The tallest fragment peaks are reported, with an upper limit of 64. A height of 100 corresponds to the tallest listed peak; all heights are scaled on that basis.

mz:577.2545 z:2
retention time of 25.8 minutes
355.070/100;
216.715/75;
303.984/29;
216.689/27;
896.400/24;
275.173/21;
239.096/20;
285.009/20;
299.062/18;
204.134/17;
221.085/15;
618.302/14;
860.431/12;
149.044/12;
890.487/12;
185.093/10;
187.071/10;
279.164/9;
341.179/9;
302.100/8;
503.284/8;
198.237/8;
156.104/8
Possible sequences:
- AGEDYDEVAGK (confidence 99%)
PTMs: none
Precursor error: +0.8 ppm
Cleavages seen: 5 of 10
Protein: Solute carrier family 8 member 4a isoform X1 (slc8a4a, A0A8M3B4U8)
Protein's organism: Danio rerio
Precursor neutral mass: 1152.494 Da
Residues whose order the peaks leave open: A1-E3, D4-Y5, E7-V8, G10-K11
Annotated peaks: 204.134: y2, 275.173: y3, 503.284: y5, 618.302: y6, 896.400: y8

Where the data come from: The sample material stems from Danio rerio. Study of the role of Bbs1/BBSome in zebrafish photoreceptor outer segment protein composition. Outer segments were mechanically isolated and sucrose-gradient enriched from adult (5 month) zygotic bbs1 mutants and wild-type sibling controls (4 pooled samples each) and analysed by label-free quantitative proteomics. Recorded for this sample: material: photoreceptor outer segments (retina); genotype: bbs1 knockout; time: adult, 5 months; extract: sucrose gradient enriched outer segments. Proteolysis: trypsin. Peptides were fragmented with HCD and the spectra were recorded on Q Exactive HF.